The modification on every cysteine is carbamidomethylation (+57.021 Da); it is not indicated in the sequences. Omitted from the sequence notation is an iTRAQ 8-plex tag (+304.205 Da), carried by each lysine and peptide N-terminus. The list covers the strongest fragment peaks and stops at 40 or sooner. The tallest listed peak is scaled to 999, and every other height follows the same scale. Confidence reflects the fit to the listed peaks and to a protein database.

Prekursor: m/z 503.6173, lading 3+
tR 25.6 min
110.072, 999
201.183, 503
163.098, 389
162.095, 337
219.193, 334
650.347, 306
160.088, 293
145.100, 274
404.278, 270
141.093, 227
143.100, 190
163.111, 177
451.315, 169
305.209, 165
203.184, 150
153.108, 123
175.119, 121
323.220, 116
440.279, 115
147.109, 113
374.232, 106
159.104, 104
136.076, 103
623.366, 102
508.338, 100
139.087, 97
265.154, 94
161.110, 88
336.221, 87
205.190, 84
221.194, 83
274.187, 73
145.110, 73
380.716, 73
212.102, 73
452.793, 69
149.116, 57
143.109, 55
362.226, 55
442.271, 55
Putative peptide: VMDVHDGK (confident)
Modifications: only the fixed ones
Chemical formula: C51[13C]14H109N17[15N]2O19S
Monoisotopic mass: 1507.8278 Da
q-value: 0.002
From protein: Keratin, type I cytoskeletal 14 (KRT14, P02533)
Taxon: Homo sapiens
Explained peaks:
110.072,H immonium
650.347,b3+
404.278,b1+
451.315,y1+
305.209,cleaved tag
623.366,y3+
508.338,y2+
380.716,y4++

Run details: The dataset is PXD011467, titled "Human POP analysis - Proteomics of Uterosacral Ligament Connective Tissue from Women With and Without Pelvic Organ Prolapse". Sample source (organism): Homo sapiens. Experimental condition: material: uterosacral ligament connective tissue. The digesting enzyme was trypsin. For these measurements the instrument was Q Exactive.